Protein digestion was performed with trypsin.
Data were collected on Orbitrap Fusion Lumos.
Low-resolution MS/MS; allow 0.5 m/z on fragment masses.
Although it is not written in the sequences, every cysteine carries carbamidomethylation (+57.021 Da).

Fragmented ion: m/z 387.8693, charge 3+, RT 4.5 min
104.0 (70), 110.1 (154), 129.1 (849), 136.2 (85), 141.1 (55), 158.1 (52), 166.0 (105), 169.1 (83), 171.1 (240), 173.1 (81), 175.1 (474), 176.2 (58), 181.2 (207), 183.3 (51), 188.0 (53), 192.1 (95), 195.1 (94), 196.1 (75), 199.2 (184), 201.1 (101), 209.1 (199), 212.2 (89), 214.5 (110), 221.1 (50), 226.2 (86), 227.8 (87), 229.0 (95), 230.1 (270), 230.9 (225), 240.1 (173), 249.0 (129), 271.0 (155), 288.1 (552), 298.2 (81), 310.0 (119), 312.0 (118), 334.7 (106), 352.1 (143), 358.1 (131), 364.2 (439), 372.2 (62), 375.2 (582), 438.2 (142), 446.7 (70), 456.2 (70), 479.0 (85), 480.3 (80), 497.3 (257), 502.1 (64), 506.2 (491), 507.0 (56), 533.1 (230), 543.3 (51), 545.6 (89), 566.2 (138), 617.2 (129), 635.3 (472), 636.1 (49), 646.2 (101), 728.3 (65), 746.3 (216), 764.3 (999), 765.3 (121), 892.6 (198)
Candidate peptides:
#1 APTKEEMSLR 99%
Modifications: none; Formula: C48H84N14O17S; Calculated monoisotopic mass: 1160.5860 Da; Error: +0.1 ppm; Cleavages seen: 9 of 9; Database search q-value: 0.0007
Peaks accounted for: y(1) at 175.1; y(2) at 288.1; y(3) at 375.2; y(3) 2+ at 188.0; y(4) at 506.2; y(5) at 635.3; y(6) at 764.3; y(7) at 892.6; y(7) 2+ at 446.7; y(8) 2+ at 497.3; y(9) 2+ at 545.6; y(9) 3+ at 364.2; b(2) at 169.1; y(1)-NH3 at 158.1; y(2)-NH3 at 271.0; a(2) at 141.1; Imm-M at 104.0; y(4) isotope at 507.0; y(5) isotope at 636.1; y(6) isotope at 765.3